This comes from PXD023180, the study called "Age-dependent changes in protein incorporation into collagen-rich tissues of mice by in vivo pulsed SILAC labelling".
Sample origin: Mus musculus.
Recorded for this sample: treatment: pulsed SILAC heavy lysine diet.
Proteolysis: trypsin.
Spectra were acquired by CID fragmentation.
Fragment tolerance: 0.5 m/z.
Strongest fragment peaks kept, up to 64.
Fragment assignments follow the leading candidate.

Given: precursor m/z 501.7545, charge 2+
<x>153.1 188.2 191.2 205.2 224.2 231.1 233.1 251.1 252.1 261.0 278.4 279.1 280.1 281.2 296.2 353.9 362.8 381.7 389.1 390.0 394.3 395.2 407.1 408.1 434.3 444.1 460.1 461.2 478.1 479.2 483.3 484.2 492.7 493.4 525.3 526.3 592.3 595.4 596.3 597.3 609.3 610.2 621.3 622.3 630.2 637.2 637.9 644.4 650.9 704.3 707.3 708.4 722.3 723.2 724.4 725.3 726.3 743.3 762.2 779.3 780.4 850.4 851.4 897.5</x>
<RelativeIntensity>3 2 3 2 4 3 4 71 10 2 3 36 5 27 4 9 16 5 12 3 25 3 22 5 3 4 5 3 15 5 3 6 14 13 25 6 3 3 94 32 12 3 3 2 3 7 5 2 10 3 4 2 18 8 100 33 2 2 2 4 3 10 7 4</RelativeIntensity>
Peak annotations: y1 (153.1), y2 (224.2), y3 (281.2), y4 (394.3), y5 (525.3), y6 (596.3), y7 (724.4), y7++ (362.8), b2 (279.1), b3 (407.1), b4 (478.1), b5 (609.3), b6 (722.3), b7 (779.3), b8 (850.4), y7-NH3 (707.3), b2-H2O (261.0), b3-H2O (389.1), b4-H2O (460.1), b5-NH3 (592.3), b6-H2O (704.3), b7-NH3 (762.2), a2 (251.1), prec-H2O++ (492.7), y4 isotope (395.2), b3 isotope (408.1), b4 isotope (479.2), y5 isotope (526.3), y6 isotope (597.3), b5 isotope (610.2), y7-NH3 isotope (708.4), b6 isotope (723.2), y7 isotope (725.3)
Assignment: DYQAMLGAK[Label:13C(6)]
Confidence in the match: 0.99
Precursor mass error: -0.3 ppm | Backbone bonds with an ion: 7 of 8 | From protein: Keratin, type II cytoskeletal 1b (Krt77, Q6IFZ6) | Observed mass: 1001.494 Da